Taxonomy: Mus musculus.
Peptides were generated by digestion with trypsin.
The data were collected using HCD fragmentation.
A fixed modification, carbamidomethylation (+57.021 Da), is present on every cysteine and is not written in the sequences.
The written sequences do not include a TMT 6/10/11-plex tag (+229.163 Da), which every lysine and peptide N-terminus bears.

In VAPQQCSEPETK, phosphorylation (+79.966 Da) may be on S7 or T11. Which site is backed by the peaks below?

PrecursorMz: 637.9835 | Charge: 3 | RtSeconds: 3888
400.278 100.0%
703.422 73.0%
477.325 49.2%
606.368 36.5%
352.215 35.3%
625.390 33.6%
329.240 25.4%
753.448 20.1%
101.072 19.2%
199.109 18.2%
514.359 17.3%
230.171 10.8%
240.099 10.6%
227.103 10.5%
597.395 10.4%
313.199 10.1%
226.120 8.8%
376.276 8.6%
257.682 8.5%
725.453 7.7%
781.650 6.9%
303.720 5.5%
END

Site = S7; peptide = VAPQQCS[Phospho]EPETK. Agreement with y2+ at 477.325, y3+ at 606.368 and y4+ at 703.422 is found for S7 but not for T11.

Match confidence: very strong, 99%
Fragment matches: 101.072 (Q immonium), 199.109 (internal EP-CO), 226.120 (internal PQ), 227.103 (internal EP), 230.171 (tag ion), 329.240 (b1+), 352.215 (y4++), 376.276 (y1+), 400.278 (b2+), 477.325 (y2+), 597.395 (a4+), 606.368 (y3+), 625.390 (b4+), 703.422 (y4+), 725.453 (a5+), 753.448 (b5+)